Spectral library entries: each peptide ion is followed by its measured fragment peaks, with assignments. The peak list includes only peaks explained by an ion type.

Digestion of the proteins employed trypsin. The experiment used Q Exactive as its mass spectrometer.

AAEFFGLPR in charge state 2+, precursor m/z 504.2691
442.277:100.0 y4
143.082:87.2 b2
589.346:86.7 y5
115.087:82.5 a2
120.081:73.6 F immonium
86.097:67.5 L/I immonium
736.414:52.3 y6
272.172:52.3 y2
255.145:49.6 y2-NH3
102.055:42.1 E immonium
272.124:34.7 b3
70.066:27.7 P immonium
249.123:24.8 EF-CO internal
175.119:21.3 y1
865.456:15.1 y7
201.087:13.4 AE internal
277.118:11.9 EF internal
847.449:8.4 y7-H2O
Probability correct: 0.99

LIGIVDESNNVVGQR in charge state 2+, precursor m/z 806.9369
1216.593:100.0 y11
1117.524:78.3 y10
284.197:54.6 b3
1386.700:50.6 y13
199.180:49.5 a2
1002.495:41.0 y9
873.454:35.7 y8
360.200:25.1 y3
227.175:22.8 b2
175.119:21.3 y1
459.268:18.9 y4
369.286:17.8 a4
143.118:15.6 IG-CO internal
786.423:14.5 y7
171.113:11.1 IG internal
672.381:8.4 y6
383.265:7.4 IGIV internal
1329.675:6.5 y12
397.281:6.3 b4
1199.572:6.3 y11-NH3
558.337:6.2 y5
270.181:6.0 GIV internal
Probability correct: 0.99

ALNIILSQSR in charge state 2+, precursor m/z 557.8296
86.097:100.0 L/I immonium
703.411:28.4 y6
590.326:25.6 y5
157.134:20.3 a2
200.139:20.1 LN-CO internal
299.171:19.8 b3
185.129:16.9 b2
175.119:14.5 y1
228.134:13.7 LN internal
101.070:13.4 Q immonium
477.243:10.6 y4
930.536:10.4 y8
201.124:6.5 LS internal
816.493:6.4 y7
Probability correct: 0.90

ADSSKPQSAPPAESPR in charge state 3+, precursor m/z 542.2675
753.389:100.0 y7
656.336:80.1 y6
1136.569:14.9 y11
559.285:10.5 y5
187.071:9.5 b2
872.409:8.4 b9
226.118:7.4 PQ internal
359.204:7.1 y3
384.188:6.8 PQSA internal
159.076:6.1 a2
488.246:5.4 y4
911.457:5.4 y9
783.360:4.9 b8-H2O
854.398:4.6 b9-H2O
801.373:4.4 b8
1438.728:4.1 y14
255.145:3.5 y2-NH3
216.134:3.3 SK internal
313.150:3.3 PQS internal
272.171:2.8 y2
Probability correct: 0.99